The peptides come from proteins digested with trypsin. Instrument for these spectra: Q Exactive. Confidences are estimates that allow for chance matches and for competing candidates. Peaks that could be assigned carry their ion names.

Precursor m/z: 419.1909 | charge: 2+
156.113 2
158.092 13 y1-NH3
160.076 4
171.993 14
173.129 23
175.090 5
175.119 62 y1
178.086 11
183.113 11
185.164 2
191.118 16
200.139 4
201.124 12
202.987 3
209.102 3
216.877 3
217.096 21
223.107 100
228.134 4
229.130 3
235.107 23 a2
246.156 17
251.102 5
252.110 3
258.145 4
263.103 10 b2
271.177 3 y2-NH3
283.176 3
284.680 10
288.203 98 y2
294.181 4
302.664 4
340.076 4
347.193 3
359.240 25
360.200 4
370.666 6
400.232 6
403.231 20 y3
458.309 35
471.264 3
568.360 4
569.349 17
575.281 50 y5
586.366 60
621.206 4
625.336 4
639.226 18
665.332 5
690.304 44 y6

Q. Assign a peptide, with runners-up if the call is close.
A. FDGDDLR
How sure: confident